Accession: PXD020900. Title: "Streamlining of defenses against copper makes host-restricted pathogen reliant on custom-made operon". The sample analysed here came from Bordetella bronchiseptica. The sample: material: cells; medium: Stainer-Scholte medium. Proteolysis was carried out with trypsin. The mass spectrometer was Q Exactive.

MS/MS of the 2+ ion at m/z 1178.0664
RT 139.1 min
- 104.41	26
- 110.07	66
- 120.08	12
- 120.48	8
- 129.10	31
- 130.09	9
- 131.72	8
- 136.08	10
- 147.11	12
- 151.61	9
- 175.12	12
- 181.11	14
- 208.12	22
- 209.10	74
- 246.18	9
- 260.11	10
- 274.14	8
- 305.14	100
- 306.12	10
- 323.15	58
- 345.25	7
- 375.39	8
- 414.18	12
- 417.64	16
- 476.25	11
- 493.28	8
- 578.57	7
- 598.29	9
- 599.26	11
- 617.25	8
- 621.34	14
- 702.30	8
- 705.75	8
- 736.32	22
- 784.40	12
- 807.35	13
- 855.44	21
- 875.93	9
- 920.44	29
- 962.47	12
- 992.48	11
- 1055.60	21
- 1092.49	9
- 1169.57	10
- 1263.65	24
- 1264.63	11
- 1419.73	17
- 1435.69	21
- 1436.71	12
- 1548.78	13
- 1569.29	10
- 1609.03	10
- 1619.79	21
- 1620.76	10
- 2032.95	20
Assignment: HANPC[Carbamidomethyl]GVAIGDGTLHAYQQAFK
Assignment confidence: 99%
Formula: C103H155N31O31S
Monoisotopic mass: 2354.1226 Da
Share of listed intensity explained: 65%
Cleavages seen: 12 of 21
Peak assignments:
305.14 b3-H2O+
209.10 b2+
110.07 H immonium
323.15 b3+
129.10 y1-H2O+
920.44 b9+
1263.65 y11+
736.32 b7+
1435.69 y13+
855.44 y7+
1619.79 y15+
181.11 a2+
621.34 y5+
807.35 b8+
1548.78 y14+
414.18 PC[Carbamidomethyl]GV internal
120.08 F immonium
147.11 y1+
784.40 y6+
476.25 y4-NH3+
992.48 y8+
306.12 b3-NH3+
136.08 Y immonium
1092.49 b11+
130.09 y1-NH3+
493.28 y4+